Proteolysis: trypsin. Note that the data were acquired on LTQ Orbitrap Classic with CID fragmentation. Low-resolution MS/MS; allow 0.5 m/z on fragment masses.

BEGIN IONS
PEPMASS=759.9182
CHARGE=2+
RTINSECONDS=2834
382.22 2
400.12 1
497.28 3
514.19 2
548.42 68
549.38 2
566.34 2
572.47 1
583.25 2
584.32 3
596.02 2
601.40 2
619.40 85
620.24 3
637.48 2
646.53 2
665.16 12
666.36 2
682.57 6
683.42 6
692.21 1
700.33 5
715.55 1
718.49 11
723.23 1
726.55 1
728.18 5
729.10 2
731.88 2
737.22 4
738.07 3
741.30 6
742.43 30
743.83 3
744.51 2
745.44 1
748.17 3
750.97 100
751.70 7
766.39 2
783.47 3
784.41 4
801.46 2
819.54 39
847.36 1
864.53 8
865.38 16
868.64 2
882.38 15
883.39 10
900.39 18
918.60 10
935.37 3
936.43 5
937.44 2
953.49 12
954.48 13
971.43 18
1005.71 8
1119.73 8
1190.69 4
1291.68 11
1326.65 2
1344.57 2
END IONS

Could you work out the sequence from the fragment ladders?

The 2+ precursor at m/z 759.9182 corresponds to a neutral mass of 1517.822 Da.

y ladder (C-terminus first), start = water + proton (19.018):
y ion 548.42: +529.40 = an open gap
y ion 619.40: +70.98 = A
y ion 718.49: +99.09 = V
y ion 819.54: +101.05 = T
y ion 918.60: +99.06 = V
y ion 1005.71: +87.11 = S
y ion 1119.73: +114.02 = N
y ion 1190.69: +70.96 = A
y ion 1291.68: +100.99 = T
MH+ - last y ion: 227.15 = possibly A + R, or K/Q + V, or L/I + N

b series (read from the N-terminus; start 1.007, a proton):
b ion 700.33: +699.32 = an open gap
b ion 900.39: +200.06 = possibly A + E, or C + P, or L/I + S, or T + V
b ion 971.43: +71.04 = A
b ion 1344.57: +373.14 = an open gap
Last b ion to whole peptide (MH+, less water): 156.25 = R

The steps fix <gap 227.15>TANSVTVA<gap 373.14>R, where a mass stands for residues that they leave open.

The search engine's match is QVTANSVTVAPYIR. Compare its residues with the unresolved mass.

227.15 Da is QV, whose residues add up to 227.127.
373.14 Da is PYI, whose residues add up to 373.200.
Total: 1517.820 Da calculated, 1517.822 Da from the precursor.

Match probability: 99%
Annotated peaks: 497.28 [b5-NH3], 548.42 [y4], 549.38 [y4 iso1], 584.32 [b6-NH3], 619.40 [y5], 620.24 [y5 iso1], 682.57 [b7-H2O], 683.42 [b7-NH3], 700.33 [b7], 718.49 [y6], 750.97 [prec-H2O^2+], 783.47 [b8-H2O], 784.41 [b8-NH3], 819.54 [y7], 882.38 [b9-H2O], 883.39 [b9-H2O iso1], 900.39 [b9], 918.60 [y8], 953.49 [b10-H2O], 954.48 [b10-NH3], 971.43 [b10], 1005.71 [y9], 1119.73 [y10], 1190.69 [y11], 1291.68 [y12], 1344.57 [b13]